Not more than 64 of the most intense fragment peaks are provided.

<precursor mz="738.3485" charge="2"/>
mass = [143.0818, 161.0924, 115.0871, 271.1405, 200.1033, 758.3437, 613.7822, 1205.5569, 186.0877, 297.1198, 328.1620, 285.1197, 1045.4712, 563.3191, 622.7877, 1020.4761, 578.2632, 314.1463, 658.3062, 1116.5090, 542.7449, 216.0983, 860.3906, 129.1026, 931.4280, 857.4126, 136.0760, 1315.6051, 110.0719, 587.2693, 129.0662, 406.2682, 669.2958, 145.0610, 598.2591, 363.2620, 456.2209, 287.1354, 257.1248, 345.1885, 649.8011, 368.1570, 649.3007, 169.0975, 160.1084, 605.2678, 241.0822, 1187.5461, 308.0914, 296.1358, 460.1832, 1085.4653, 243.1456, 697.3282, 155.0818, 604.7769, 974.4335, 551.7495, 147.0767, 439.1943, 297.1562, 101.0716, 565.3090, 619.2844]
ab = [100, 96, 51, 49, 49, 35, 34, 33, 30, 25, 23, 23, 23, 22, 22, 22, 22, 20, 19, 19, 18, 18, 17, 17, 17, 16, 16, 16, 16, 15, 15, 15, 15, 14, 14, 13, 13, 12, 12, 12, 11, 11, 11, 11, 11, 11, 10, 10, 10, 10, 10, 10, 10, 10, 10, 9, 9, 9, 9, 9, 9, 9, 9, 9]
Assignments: 161.0924 is y_2, 758.3437 is y_9, 857.4126 is y_10, 1020.4761 is y_11, 1205.5569 is y_13, 143.0818 is b_2, 271.1405 is b_3, 328.1620 is b_4, 456.2209 is b_5, 619.2844 is b_6, 1187.5461 is b_12, 622.7877 is b_13++, 1315.6051 is b_14, 658.3062 is b_14++, 439.1943 is b_5-NH3, 613.7822 is b_13-H2O++, 649.3007 is b_14-H2O++, 115.0871 is a_2, 243.1456 is a_3, 129.0662 is internal GA, 145.0610 is internal GS, 186.0877 is internal QG, 200.1033 is internal AQ, 216.0983 is internal SGA, 257.1248 is internal AQG, 287.1354 is internal SGAA, 296.1358 is internal HTG, 314.1463 is internal QGQ, 101.0716 is imm(Q), 110.0719 is imm(H), 136.0760 is imm(Y), 649.8011 is b_14-H2O++ 13C
Proposed peptides:
- AAQGQYVHTGSSGAAA (0.99)
Modified residues: none
Chemical formula: C61H94N20O23
Calculated mass: 1474.6801 Da
Intensity explained: 65%
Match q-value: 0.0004
From protein: Fructose-bisphosphate aldolase B (Aldob, Q91Y97)
Taxon: Mus musculus

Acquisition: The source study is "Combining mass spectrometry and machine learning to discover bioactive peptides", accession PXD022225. Sample: Mus musculus. The spectra come from peptides that were not subjected to protease digestion. The peptide ions were fragmented by HCD.